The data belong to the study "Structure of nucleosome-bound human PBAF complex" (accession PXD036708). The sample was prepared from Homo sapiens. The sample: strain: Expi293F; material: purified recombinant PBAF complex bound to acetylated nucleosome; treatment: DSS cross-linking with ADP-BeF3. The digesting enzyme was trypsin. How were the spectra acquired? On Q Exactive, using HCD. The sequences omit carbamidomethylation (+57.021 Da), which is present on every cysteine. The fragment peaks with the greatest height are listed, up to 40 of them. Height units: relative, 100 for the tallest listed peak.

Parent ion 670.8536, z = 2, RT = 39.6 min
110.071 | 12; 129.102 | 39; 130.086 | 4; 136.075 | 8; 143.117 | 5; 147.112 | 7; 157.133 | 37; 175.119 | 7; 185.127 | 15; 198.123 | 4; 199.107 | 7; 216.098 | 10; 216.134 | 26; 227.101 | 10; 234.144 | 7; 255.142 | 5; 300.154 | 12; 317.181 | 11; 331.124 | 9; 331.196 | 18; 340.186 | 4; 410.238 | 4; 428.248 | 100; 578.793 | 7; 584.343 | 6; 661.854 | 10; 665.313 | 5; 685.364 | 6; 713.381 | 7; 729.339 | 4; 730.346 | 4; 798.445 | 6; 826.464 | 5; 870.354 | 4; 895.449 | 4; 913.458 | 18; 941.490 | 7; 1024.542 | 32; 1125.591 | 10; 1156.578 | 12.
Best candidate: AISQDLEGVPPSK (confidence 99%)
Mods: none
Formula: C58H97N15O21
Bonds covered: 9 of 12
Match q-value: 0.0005
Protein's organism: Homo sapiens
Precursor neutral mass: 1339.693 Da
Cleavage: one end was not made by the enzyme
Residues whose order the peaks leave open: A1-I2, S3-Q4, G8-V9
Peak labels: 147.112 (y1) | 234.144 (y2) | 331.196 (y3) | 428.248 (y4) | 584.343 (y6) | 713.381 (y7) | 826.464 (y8) | 941.490 (y9) | 1156.578 (y11) | 578.793 (y11++) | 185.127 (b2) | 913.458 (b9) | 129.102 (y1-H2O) | 130.086 (y1-NH3) | 216.134 (y2-H2O) | 410.238 (y4-H2O) | 895.449 (b9-H2O) | 157.133 (a2) | 661.854 (precursor-H2O++) | 216.098 (internal SQ) | 300.154 (internal LEG) | 331.124 (internal SQD)